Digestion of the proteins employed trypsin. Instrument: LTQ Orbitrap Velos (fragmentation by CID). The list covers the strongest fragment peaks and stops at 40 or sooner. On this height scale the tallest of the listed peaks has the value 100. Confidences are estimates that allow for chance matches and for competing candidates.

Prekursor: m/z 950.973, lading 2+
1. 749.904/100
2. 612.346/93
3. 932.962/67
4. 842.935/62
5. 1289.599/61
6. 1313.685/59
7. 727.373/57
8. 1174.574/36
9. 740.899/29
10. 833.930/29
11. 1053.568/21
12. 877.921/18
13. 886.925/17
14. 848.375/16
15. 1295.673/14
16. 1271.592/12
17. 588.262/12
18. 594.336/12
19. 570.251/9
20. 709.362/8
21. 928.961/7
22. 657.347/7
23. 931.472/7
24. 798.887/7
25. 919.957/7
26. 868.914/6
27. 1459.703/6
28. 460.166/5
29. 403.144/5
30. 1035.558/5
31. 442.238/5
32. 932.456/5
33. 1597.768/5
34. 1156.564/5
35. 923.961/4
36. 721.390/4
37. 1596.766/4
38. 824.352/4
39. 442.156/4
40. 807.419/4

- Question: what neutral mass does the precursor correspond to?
  1899.931 Da, from (m/z − 1.00728) × 2.

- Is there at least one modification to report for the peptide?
  The answer is yes: deamidation on N12.

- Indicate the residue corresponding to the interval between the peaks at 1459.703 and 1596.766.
  The difference is 137.063, which corresponds to histidine (H), residue mass 137.059.

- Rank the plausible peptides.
  TDADGKPYPTKN[Deamidated]GIHGTK [near certain]

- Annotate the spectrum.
  749.904  y14 2+
612.346  y6
842.935  y16 2+
1289.599  b12
1313.685  y12
727.373  y7
1174.574  b11
740.899  y14-H2O 2+
833.930  y16-H2O 2+
1053.568  y10
877.921  b17 2+
848.375  b8
1295.673  y12-H2O
1271.592  b12-H2O
588.262  b6
594.336  y6-H2O
570.251  b6-H2O
709.362  y7-H2O
657.347  y12 2+
798.887  b15 2+
868.914  b17-H2O 2+
1459.703  b14
460.166  b5
403.144  b4
1035.558  y10-H2O
442.238  y4
1597.768  b15 M+1
1156.564  b11-H2O
721.390  y13 2+
1596.766  b15
442.156  b5-H2O
807.419  y15 2+

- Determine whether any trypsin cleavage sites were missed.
  1 altogether: after K11.